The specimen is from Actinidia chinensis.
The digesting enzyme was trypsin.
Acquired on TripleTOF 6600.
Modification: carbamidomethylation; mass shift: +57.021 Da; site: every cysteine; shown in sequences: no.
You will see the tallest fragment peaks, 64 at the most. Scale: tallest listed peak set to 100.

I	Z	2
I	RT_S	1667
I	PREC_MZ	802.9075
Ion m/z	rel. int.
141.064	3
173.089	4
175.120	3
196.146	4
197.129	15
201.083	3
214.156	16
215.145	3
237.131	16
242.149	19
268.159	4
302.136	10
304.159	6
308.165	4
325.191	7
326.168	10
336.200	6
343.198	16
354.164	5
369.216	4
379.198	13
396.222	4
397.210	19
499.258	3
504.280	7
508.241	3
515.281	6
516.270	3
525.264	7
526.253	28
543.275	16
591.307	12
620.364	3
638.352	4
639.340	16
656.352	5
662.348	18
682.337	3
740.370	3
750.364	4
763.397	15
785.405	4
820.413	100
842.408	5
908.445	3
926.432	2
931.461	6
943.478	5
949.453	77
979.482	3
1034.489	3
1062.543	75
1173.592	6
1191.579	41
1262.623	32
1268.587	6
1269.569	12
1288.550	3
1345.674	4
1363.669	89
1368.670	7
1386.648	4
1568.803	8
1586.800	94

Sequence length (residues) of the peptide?
A total of 15 residues.

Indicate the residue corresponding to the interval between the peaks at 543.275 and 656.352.
Spacing 113.077 -> leucine or isoleucine (L/I), residue mass 113.084.

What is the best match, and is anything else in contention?
QLTAELEGTASTVER
How sure: 0.99

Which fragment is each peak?
820.413: y8, 1363.669: y13, 949.453: y9, 1062.543: y10, 1191.579: y11, 1262.623: y12, 526.253: b5-NH3, 242.149: b2, 397.210: b4-NH3, 662.348: y6, 214.156: a2, 343.198: b3, 543.275: b5, 639.340: b6-NH3, 763.397: y7, 591.307: y5, 302.136: internal TAE, 326.168: b3-NH3, 325.191: b3-H2O, 504.280: y4, 525.264: b5-H2O, 304.159: y2, 515.281: a5, 931.461: y9-H2O, 1173.592: y11-H2O, 656.352: b6, 943.478: b9, 396.222: b4-H2O, 638.352: b6-H2O, 1345.674: y13-H2O, 785.405: b7, 175.120: y1, 682.337: y13++, 926.432: b9-NH3

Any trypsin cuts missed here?
No.

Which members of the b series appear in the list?
b2, b3, b5, b6, b7 and b9.

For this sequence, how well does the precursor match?
Error -3.0 ppm vs. calculated m/z 802.9099.

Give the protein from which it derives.
Carbonic anhydrase (CEY00_Acc14196, A0A2R6QR42), residues 33 to 47.